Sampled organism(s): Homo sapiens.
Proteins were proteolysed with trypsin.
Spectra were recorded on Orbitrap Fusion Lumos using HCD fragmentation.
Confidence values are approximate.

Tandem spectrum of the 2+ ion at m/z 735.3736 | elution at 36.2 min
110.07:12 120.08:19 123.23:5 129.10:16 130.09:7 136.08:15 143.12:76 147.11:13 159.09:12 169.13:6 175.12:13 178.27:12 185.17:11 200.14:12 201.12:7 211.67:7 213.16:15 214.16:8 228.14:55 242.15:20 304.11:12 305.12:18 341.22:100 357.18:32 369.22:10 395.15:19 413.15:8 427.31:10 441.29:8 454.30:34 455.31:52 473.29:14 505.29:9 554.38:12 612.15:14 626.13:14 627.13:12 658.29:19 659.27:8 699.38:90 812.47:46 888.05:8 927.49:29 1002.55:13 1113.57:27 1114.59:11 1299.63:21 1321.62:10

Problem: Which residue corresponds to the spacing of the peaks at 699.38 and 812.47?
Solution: Gap 113.09: leucine or isoleucine (L/I), residue mass 113.08.

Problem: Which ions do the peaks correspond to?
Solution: 175.12 (y1+ +R); 473.29 (y4+ +AVQ); 699.38 (y6+ +PE); 812.47 (y7+ +L); 927.49 (y8+ +D); 1113.57 (y9+ +W); 1299.63 (y11+ +GE); 228.14 (b2+ +[+57.0215]-LG); 357.18 (b3+ +E); 658.29 (b5+ +WD); 143.12 (a1+); 200.14 (a2+); 159.09 (imm(W))

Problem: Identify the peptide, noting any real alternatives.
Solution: [+57.0215]-LGEWDLPEAVQR, probability 85%; alternatively anything else, probability 15%

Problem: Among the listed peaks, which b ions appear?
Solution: b2, b3 and b5.

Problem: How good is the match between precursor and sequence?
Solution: That is an error of +1.1 ppm, since the calculated m/z is 735.3728.

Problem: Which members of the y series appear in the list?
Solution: y1, y4, y6, y7, y8, y9 and y11.

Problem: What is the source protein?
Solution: Threonine--tRNA ligase, mitochondrial (TARS2, Q9BW92), residues 691 to 702.